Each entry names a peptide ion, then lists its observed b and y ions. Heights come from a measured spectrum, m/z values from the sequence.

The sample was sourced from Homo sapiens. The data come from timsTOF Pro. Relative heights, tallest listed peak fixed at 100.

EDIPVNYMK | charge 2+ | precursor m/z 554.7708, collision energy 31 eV
245.077 18 b2
278.153 18 y2
358.161 22 b3
555.260 29 y4
654.328 23 y5
751.381 100 y6
864.465 9 y7

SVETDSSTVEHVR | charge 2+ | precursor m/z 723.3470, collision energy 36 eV
274.187 48 y2
316.150 61 b3
411.246 52 y3
417.198 56 b4
532.225 65 b5
540.289 52 y4
619.257 87 b6
639.357 71 y5
740.405 64 y6
807.337 99 b8
827.437 79 y7
906.405 64 b9
914.469 100 y8
1029.496 45 y9
1130.544 83 y10
1259.586 18 y11

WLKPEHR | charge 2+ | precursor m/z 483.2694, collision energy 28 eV
312.178 95 y2
441.220 51 y3
538.273 100 y4
654.361 46 b5
666.368 83 y5
779.452 100 y6

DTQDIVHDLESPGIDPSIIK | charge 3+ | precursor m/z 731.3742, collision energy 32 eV
217.082 44 b2
460.167 45 b4
462.707 60 b8++
470.279 100 y9++
513.795 35 y10++
519.249 45 b9++
557.366 20 y5
583.770 64 b10++
627.286 57 b11++
672.320 39 b6
672.393 24 y6
760.901 55 y14++
785.477 33 y7
809.379 51 b7
842.498 22 y8
924.406 9 b8
924.491 35 y17++
939.551 50 y9
988.520 23 y18++
1026.583 36 y10
1037.490 10 b9
1155.626 18 y11
1166.532 41 b10
1253.564 25 b11

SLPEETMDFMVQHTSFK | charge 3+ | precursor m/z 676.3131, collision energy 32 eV
294.181 31 y2
381.213 87 y3
423.727 87 y7++
482.261 69 y4
556.261 50 b5
562.781 82 y9++
619.320 26 y5
736.339 14 y12++
747.378 73 y6
800.860 100 y13++
846.447 67 y7
865.382 70 y14++
913.908 55 y15++
977.487 55 y8
1124.556 56 y9
1181.485 28 b10
1239.583 39 y10
1370.623 67 y11
1471.671 47 y12

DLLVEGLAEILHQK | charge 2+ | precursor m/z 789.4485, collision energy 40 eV
229.118 99 b2
275.171 90 y2
342.202 52 b3
412.230 62 y3
441.271 36 b4
525.314 74 y4
570.313 100 b5
627.335 66 b6
638.398 85 y5
740.419 50 b7
767.441 60 y6
838.478 56 y7
940.499 50 b9
1008.584 54 y9
1137.626 74 y10
1236.695 31 y11
1349.779 37 y12